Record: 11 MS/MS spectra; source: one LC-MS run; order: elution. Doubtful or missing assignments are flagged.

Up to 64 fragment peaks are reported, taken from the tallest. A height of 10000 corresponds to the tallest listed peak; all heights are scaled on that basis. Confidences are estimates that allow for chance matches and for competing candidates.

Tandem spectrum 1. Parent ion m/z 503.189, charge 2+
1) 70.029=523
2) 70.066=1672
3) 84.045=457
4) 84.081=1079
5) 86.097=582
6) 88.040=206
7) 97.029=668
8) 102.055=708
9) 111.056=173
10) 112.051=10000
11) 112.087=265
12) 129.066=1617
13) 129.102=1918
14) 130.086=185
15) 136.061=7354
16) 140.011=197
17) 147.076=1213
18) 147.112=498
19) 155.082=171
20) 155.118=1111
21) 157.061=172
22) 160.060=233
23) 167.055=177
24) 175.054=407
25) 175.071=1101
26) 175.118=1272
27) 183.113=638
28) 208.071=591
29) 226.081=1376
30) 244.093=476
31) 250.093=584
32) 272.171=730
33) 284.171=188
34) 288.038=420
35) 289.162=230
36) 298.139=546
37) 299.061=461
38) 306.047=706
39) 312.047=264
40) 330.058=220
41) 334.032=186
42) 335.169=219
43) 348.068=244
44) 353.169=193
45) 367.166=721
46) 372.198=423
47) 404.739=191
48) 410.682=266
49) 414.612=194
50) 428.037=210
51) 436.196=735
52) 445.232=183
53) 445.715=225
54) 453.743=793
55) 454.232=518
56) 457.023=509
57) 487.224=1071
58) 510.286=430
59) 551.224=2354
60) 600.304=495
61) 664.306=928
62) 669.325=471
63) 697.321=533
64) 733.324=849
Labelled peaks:
- y1 +R, 175.118
- y2 +N, 289.162
- y3 +M(+15.99), 436.196
- y4 +D, 551.224
- y5 +L, 664.306
- b2 +SS, 175.071
- y3-CH4SO, 372.198
- y4-CH4SO, 487.224
- y5-CH4SO, 600.304
- y6-H3PO4, 733.324
- y6-H3PO4++, 367.166
- y7-H3PO4++, 410.682
- b2-H2O, 157.061
- b3-H3PO4, 244.093
- a2, 147.076
- immonium L/I, 86.097
- immonium D, 88.040
- immonium R-NH3, 112.087
Possible identities:
#1 SSS(+79.97)LDM(+15.99)NR (confidence 98%)

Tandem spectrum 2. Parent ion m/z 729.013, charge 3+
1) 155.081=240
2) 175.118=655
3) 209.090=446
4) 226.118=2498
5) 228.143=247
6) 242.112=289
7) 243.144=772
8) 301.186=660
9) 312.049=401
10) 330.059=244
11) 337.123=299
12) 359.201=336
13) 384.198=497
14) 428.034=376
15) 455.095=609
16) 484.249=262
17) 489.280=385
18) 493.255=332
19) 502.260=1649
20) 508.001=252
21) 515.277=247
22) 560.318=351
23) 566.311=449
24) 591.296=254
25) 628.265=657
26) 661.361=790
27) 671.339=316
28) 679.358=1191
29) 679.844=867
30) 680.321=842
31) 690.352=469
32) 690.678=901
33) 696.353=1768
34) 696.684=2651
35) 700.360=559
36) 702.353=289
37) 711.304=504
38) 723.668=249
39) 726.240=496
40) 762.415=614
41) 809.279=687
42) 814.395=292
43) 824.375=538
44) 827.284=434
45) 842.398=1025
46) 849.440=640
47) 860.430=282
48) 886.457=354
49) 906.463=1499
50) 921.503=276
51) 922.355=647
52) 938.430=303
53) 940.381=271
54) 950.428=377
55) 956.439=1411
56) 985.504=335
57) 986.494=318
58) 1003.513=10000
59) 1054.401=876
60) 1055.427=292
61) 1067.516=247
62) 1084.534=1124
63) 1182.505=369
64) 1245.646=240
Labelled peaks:
- y1 +R, 175.118
- y5, 489.280
- y6 +A, 560.318
- y7 +T, 661.361
- y8 +T, 762.415
- y9 +S, 849.440
- y10 +G, 906.463
- y11 +P, 1003.513
- y11++, 502.260
- y12++ +K, 566.311
- y13 +N, 1245.646
- b2 +RA, 228.143
- b6, 726.240
- b7 +T, 827.284
- b8 +L, 940.381
- b9 +N, 1054.401
- b10 +K, 1182.505
- y11-H2O, 985.504
- y11-NH3, 986.494
- y11-H2O++, 493.255
- b4-H3PO4, 384.198
- b6-H3PO4, 628.265
- b7-H2O, 809.279
- b8-H3PO4, 842.398
- b8-H2O, 922.355
- b9-H3PO4, 956.439
- b10-H3PO4, 1084.534
- b11-H3PO4++, 591.296
- precursor-H3PO4+++, 696.353
- int(PG), 155.081
- int(PGS), 242.112
- int(NK), 243.144
- precursor-H3PO4+++ isotope, 696.684
Possible identities:
#1 RASS(+79.97)EDTLNKPGSTTASGVAR (confidence 60%)
#2 RAS(+79.97)SEDTLNKPGSTTASGVAR (confidence 40%)
Same sequence; the site is what is uncertain.

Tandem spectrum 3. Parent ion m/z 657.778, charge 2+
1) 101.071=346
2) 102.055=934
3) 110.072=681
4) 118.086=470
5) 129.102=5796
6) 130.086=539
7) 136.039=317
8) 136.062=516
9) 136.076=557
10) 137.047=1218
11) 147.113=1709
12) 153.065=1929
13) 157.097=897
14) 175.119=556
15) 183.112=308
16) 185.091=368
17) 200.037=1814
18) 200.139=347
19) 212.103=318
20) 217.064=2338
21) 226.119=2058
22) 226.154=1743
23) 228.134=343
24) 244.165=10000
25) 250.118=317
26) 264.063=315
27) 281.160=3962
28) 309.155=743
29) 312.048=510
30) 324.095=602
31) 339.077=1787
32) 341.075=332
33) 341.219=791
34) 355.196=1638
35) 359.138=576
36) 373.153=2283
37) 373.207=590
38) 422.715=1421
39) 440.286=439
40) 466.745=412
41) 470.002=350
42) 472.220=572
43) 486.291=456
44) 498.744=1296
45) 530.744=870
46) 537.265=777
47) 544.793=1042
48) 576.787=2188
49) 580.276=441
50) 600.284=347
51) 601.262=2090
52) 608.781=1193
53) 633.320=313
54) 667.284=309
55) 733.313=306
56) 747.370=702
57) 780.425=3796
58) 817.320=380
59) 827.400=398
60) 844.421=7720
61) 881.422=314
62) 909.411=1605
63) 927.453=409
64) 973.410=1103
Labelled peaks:
- y1 +K, 147.113
- y2 +P, 244.165
- y3 +E, 373.207
- y4 +L, 486.291
- y5 +M(+15.99), 633.320
- y6 +N, 747.370
- y7 +P, 844.421
- y7++, 422.715
- b2 +GV, 157.097
- b3 +S(+79.97), 324.095
- y1-NH3, 130.086
- y2-H2O, 226.154
- y3-H2O, 355.196
- y7-CH4SO, 780.425
- y7-NH3, 827.400
- y8-CH4SO, 927.453
- y9-H3PO4++, 530.744
- y10-H3PO4++, 580.276
- b3-H3PO4, 226.119
- b4-H3PO4, 373.153
- b9-H3PO4, 973.410
- a2, 129.102
- int(PN), 212.103
- int(M(+15.99)PN), 359.138
- int(PNM(+15.99)L), 472.220
- int(PNM(+15.99)LE), 601.262
- immonium E, 102.055
Possible identities:
#1 GVS(+79.97)M(+15.99)PNM(+15.99)LEPK (confidence 99%)

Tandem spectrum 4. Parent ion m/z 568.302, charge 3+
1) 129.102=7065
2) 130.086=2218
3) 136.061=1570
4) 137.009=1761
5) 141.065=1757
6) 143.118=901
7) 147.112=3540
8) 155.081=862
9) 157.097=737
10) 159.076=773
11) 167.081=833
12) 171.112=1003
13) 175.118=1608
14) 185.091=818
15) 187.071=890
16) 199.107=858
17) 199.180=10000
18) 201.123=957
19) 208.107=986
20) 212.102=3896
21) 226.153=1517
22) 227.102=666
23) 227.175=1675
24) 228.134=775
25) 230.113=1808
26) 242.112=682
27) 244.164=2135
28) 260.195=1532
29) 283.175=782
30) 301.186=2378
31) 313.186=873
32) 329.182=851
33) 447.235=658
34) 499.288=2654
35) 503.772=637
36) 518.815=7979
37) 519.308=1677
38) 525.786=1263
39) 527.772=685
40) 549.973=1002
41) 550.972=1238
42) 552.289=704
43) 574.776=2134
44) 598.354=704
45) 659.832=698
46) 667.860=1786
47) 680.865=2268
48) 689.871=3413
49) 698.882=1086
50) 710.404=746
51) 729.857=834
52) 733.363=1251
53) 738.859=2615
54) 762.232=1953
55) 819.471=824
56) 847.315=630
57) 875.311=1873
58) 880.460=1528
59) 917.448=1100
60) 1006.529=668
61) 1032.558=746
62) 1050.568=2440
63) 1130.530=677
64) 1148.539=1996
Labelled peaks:
- y1 +K, 147.112
- y2 +P, 244.164
- y3 +G, 301.186
- y5 +PT, 499.288
- y10, 1148.539
- y10++, 574.776
- y12++ +AV, 659.832
- y14++ +GT, 738.859
- b2 +LI, 227.175
- b10++, 519.308
- y1-H2O, 129.102
- y1-NH3, 130.086
- y2-H2O, 226.153
- y3-H2O, 283.175
- y10-H3PO4, 1050.568
- y10-H2O, 1130.530
- y10-H3PO4++, 525.786
- y14-H3PO4++, 689.871
- y14-H2O++, 729.857
- a2, 199.180
- int(GTA-H2O), 212.102
- int(GTA), 230.113
- int(GTAV), 329.182
Possible identities:
#1 LIGTAVPQRTS(+79.97)PTGPK (confidence 95%)

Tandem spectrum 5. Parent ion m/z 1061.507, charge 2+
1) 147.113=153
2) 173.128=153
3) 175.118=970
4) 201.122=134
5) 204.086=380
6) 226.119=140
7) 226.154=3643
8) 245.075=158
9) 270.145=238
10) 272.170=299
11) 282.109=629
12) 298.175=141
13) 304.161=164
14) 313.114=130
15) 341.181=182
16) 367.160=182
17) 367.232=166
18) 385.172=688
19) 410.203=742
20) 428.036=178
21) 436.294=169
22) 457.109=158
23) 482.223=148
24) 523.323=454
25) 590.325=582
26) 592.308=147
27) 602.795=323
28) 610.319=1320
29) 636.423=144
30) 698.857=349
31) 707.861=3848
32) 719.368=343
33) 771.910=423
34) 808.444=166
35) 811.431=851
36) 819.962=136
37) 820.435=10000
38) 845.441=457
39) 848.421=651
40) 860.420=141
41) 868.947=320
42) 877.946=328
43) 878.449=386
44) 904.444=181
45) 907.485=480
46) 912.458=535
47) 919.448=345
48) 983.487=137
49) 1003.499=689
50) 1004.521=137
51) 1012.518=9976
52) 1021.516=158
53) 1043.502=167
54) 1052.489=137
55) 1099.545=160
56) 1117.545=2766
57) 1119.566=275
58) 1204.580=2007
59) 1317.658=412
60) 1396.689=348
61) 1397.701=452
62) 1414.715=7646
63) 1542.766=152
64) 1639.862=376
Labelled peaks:
- y1 +R, 175.118
- y2 +E, 304.161
- y5 +SAK, 590.325
- y6 +E, 719.368
- y8 +AE, 919.448
- y10 +PT, 1117.545
- y11 +S, 1204.580
- y11++, 602.795
- y12 +L, 1317.658
- y13 +P, 1414.715
- y13++, 707.861
- y14++ +K, 771.910
- y15 +P, 1639.862
- y15++, 820.435
- y16++ +D, 877.946
- b2 +SL, 201.122
- y10-H2O, 1099.545
- y13-NH3, 1397.701
- y13-H2O++, 698.857
- y15-H2O++, 811.431
- y16-H2O++, 868.947
- y17-H3PO4++, 912.458
- b3-H3PO4, 270.145
- b4-H3PO4, 385.172
- b5-H3PO4, 482.223
- b6-H3PO4, 610.319
- b9-H3PO4, 907.485
- a2, 173.128
- precursor-H3PO4++, 1012.518
- int(PK), 226.154
- int(PLS), 298.175
- int(DPK), 341.181
- int(PKPL), 436.294
- int(PKPLS), 523.323
- y16++ isotope, 878.449
Possible identities:
#1 SLS(+79.97)DPKPLSPTAEESAKER (confidence 98%)

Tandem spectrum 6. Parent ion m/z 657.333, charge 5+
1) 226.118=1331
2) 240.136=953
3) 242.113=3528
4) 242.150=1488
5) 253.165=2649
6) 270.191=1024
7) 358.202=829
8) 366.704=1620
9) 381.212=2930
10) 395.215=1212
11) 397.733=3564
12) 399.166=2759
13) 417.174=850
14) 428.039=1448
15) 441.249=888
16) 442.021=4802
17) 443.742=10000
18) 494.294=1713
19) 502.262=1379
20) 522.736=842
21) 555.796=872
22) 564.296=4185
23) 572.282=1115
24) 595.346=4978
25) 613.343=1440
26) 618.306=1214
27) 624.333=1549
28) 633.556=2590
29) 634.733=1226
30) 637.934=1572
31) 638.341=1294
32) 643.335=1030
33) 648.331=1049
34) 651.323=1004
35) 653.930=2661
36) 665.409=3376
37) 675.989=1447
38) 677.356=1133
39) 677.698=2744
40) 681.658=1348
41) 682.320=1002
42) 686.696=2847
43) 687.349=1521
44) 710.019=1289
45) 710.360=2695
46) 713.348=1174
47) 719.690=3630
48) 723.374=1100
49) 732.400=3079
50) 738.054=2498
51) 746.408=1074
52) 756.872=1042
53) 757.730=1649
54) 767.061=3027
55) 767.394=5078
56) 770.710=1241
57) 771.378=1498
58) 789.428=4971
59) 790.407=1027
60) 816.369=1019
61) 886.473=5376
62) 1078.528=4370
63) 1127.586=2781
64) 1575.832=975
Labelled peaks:
- y3 +YAK, 381.212
- y4 +I, 494.294
- y5 +T, 595.346
- y6 +H, 732.400
- y6++, 366.704
- y7 +G, 789.428
- y7++, 395.215
- y8 +P, 886.473
- y8++, 443.742
- y11 +PGS, 1127.586
- y11++, 564.296
- b2 +LR, 270.191
- b14+++, 572.282
- b18+++, 681.658
- b19++ +I, 1078.528
- b21+++ +PG, 770.710
- b2-NH3, 253.165
- b7-H3PO4++, 397.733
- b8-H3PO4++, 441.249
- precursor-NH3^5, 653.930
- int(PGS), 242.113
Possible identities:
#1 LRPTRTS(+79.97)SESIYSRPGSSIPGSPGHTIYAK (confidence 35%)
#2 LRPTRTSS(+79.97)ESIYSRPGSSIPGSPGHTIYAK (confidence 15%)
#3 LRPT(+79.97)RTSSESIYSRPGSSIPGSPGHTIYAK (confidence 15%)
#4 LRPTRT(+79.97)SSESIYSRPGSSIPGSPGHTIYAK (confidence 15%)
Same sequence; the site is what is uncertain.

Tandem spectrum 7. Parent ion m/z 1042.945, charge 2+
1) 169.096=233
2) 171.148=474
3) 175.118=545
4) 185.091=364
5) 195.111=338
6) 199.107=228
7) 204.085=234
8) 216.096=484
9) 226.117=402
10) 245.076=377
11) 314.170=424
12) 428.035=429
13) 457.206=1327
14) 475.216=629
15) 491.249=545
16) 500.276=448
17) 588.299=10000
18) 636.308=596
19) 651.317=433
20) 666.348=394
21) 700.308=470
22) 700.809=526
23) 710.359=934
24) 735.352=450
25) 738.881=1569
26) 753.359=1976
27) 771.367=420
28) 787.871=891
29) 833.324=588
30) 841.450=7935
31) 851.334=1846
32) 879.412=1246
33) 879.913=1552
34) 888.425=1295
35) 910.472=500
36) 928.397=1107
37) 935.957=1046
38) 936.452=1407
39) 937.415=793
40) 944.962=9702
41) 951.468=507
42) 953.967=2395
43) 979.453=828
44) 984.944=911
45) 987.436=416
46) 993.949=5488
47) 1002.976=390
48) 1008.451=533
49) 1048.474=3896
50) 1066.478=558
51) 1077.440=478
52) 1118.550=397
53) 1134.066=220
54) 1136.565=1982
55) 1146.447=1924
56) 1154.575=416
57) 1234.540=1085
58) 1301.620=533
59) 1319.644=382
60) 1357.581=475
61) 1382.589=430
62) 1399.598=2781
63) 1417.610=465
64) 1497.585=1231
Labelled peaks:
- y4, 491.249
- y5 +P, 588.299
- y7 +PR, 841.450
- y8 +S(+79.97), 1008.451
- y10 +PE, 1234.540
- y13++ +PSR, 787.871
- b8, 851.334
- b10 +PE, 1077.440
- b13 +S(+79.97)PR, 1497.585
- y8-H3PO4, 910.472
- y10-H3PO4, 1136.565
- y13-H3PO4++, 738.881
- b8-H3PO4, 753.359
- b8-H2O, 833.324
- b10-H3PO4, 979.453
- b11-H3PO4, 1146.447
- b13-H3PO4, 1399.598
- b13-H3PO4++, 700.308
- b17-H3PO4++, 928.397
- precursor-H3PO4++, 993.949
- int(PS), 185.091
- int(PP), 195.111
- int(PPFD), 457.206
- int(PRPPFD), 710.359
- b13-H3PO4++ isotope, 700.809
Possible identities:
#1 SGQAS(+79.97)PSRPES(+79.97)PRPPFDL (confidence 65%)
#2 S(+79.97)GQASPSRPES(+79.97)PRPPFDL (confidence 20%)
Same sequence; the site is what is uncertain.

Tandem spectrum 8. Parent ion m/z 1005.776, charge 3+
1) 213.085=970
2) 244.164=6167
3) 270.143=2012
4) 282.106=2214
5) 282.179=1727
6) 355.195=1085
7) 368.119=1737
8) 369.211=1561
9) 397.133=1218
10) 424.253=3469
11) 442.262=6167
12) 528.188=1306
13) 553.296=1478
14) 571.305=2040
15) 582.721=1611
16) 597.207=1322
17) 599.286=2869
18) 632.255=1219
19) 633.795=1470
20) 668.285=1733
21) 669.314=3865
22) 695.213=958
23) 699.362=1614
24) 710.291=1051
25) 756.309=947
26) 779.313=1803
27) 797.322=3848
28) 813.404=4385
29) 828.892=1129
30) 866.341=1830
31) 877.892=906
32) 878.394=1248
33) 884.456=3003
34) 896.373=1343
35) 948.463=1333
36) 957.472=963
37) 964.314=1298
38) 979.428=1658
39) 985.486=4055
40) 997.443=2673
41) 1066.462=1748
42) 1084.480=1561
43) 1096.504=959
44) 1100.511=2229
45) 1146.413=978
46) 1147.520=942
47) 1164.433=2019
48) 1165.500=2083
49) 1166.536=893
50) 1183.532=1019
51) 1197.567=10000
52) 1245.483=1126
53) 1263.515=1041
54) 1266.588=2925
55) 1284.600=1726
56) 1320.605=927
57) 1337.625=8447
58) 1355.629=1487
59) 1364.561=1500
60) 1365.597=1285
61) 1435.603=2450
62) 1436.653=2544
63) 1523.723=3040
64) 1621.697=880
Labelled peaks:
- y2 +PK, 244.164
- y4 +PT, 442.262
- y5 +E, 571.305
- y6 +Q, 699.362
- y7 +N, 813.404
- y9 +TA, 985.486
- y10 +D, 1100.511
- y11 +P, 1197.567
- y11++, 599.286
- y12 +S(+79.97), 1364.561
- y13 +A, 1435.603
- y15 +SV, 1621.697
- b3 +SLS(+79.97), 368.119
- y4-H2O, 424.253
- y5-H2O, 553.296
- y12-H3PO4, 1266.588
- y12-H3PO4++, 633.795
- y13-H3PO4, 1337.625
- y13-H3PO4++, 669.314
- y15-H3PO4, 1523.723
- b3-H3PO4, 270.143
- b7-H3PO4, 668.285
- b8-H3PO4, 797.322
- b9-H2O, 964.314
- b10-H3PO4, 997.443
- b11-H3PO4, 1084.480
- b11-H2O, 1164.433
- b12-H3PO4, 1183.532
- b12-H2O, 1263.515
- int(PD), 213.085
- int(PDDAE), 528.188
Possible identities:
#1 SLS(+79.97)PDDAESLSVLSVAS(+79.97)PDTANQEPTPK (confidence 80%)
#2 S(+79.97)LSPDDAESLSVLSVAS(+79.97)PDTANQEPTPK (confidence 20%)
Same sequence; the site is what is uncertain.

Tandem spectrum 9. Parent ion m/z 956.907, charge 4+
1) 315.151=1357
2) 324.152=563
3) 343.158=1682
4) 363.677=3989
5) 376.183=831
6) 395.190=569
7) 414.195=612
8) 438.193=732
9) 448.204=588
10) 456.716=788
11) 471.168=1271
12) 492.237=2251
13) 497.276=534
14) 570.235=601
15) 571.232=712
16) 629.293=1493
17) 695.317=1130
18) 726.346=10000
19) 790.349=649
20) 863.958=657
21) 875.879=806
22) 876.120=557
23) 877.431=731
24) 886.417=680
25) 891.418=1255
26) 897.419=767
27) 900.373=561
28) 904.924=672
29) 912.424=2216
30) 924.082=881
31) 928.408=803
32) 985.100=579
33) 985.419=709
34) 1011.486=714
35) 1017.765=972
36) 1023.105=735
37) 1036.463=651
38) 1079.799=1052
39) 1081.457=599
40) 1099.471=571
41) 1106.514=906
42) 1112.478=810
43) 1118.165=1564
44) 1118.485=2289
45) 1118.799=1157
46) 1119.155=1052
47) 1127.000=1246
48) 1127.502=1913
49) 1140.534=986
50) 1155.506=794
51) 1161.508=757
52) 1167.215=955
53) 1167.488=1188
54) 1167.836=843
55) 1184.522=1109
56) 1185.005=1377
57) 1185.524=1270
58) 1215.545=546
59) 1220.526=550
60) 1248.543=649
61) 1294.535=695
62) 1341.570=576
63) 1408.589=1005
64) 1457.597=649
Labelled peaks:
- y4, 492.237
- y5 +H, 629.293
- y5++, 315.151
- y6 +P, 726.346
- y6++, 363.677
- y7 +W, 912.424
- y7++, 456.716
- y8 +V, 1011.486
- y9 +E, 1140.534
- y15++, 904.924
- y19++, 1127.000
- y20++ +D, 1184.522
- b3 +DLF, 376.183
- y7-NH3++, 448.204
- y19-NH3++, 1118.485
- y19++ isotope, 1127.502
Possible identities:
#1 DLFNGLDS(+79.97)EEEKDGEEEVRPSNDEVWPHSTER (confidence 90%)

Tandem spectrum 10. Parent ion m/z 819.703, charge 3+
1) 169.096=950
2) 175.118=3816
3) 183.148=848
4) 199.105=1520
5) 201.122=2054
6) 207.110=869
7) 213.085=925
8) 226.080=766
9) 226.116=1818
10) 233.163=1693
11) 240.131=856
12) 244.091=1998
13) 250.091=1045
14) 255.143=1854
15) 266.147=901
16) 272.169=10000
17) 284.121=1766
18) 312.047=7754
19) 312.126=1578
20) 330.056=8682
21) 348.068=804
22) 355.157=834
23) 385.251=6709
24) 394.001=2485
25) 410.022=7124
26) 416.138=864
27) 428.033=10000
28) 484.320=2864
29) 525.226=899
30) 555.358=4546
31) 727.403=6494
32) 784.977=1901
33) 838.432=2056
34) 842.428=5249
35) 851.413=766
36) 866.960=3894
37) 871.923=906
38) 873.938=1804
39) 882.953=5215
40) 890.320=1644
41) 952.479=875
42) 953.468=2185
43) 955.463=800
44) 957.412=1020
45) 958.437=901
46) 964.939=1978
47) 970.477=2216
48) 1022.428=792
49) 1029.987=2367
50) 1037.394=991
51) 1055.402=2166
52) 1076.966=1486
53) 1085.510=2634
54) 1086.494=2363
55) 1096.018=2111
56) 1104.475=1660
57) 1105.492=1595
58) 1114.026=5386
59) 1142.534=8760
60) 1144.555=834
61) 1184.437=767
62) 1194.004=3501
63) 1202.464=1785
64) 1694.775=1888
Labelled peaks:
- y1 +R, 175.118
- y2 +P, 272.169
- y3 +L, 385.251
- y4 +V, 484.320
- y5 +A, 555.358
- y7 +GD, 727.403
- y8 +D, 842.428
- y9 +Q, 970.477
- y10 +D, 1085.510
- y11 +G, 1142.534
- b2 +AP, 169.096
- b3 +G, 226.116
- b4 +E, 355.157
- b10, 1055.402
- b11 +F, 1202.464
- y2-NH3, 255.143
- y9-H2O, 952.479
- y9-NH3, 953.468
- y21-H3PO4++, 1096.018
- b6-H3PO4, 525.226
- b9-H2O, 890.320
- b10-H3PO4, 957.412
- b10-H2O, 1037.394
- int(PT), 199.105
- int(DQ), 244.091
- int(PGE), 284.121
- int(GDQD), 416.138
Possible identities:
#1 APGEST(+79.97)PTSFFIGDQDGDAVLPR (confidence 60%)
#2 APGES(+79.97)TPTSFFIGDQDGDAVLPR (confidence 25%)
#3 APGESTPT(+79.97)SFFIGDQDGDAVLPR (confidence 5%)
Same sequence; the site is what is uncertain.

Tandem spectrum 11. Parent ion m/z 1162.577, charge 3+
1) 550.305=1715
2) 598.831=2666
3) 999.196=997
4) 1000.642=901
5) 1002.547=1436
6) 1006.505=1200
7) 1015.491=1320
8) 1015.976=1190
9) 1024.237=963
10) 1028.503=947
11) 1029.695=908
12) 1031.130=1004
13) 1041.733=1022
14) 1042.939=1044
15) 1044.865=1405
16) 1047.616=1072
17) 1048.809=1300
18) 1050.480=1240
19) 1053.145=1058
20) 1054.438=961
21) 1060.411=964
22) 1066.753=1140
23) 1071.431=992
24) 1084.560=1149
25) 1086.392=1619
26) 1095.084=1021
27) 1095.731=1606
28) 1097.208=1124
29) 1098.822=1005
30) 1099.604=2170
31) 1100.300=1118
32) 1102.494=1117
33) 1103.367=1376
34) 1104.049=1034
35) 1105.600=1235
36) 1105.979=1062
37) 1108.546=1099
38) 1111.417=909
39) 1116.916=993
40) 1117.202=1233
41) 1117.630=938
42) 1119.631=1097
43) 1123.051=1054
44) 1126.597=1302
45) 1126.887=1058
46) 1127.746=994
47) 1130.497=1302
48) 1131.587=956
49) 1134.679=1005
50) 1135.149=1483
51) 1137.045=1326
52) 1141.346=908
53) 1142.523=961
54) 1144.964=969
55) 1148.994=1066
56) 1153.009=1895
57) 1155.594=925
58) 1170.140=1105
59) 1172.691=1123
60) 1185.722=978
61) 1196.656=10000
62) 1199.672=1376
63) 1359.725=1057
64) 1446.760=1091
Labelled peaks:
- y10, 1002.547
- y11 +P, 1099.604
- y11++, 550.305
- y12 +P, 1196.656
- y12++, 598.831
- y13 +Y, 1359.725
- y14 +S, 1446.760
- b10-H3PO4, 1084.560
Possible identities:
#1 ISKFS(+79.97)PIEEAKDVESDLASYPPPAVSSSLVSR (confidence 50%)
#2 IS(+79.97)KFSPIEEAKDVESDLASYPPPAVSSSLVSR (confidence 10%)
Same sequence; the site is what is uncertain.

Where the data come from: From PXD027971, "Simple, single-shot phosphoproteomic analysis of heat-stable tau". The study's record names Macaca mulatta and Rattus norvegicus. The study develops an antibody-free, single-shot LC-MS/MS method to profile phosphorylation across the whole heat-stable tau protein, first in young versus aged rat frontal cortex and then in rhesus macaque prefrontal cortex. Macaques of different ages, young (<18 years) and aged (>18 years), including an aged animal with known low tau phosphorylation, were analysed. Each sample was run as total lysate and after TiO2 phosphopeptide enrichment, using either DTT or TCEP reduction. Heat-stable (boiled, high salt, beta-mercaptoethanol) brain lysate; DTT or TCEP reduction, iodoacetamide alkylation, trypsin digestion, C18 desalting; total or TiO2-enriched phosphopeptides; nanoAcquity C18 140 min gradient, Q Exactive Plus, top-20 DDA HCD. Sample conditions: material: dorsolateral prefrontal cortex; time: 25.3 years of age; age group: aged; extract: heat-stable fraction, TiO2 phosphopeptide enrichment. The digestion used trypsin.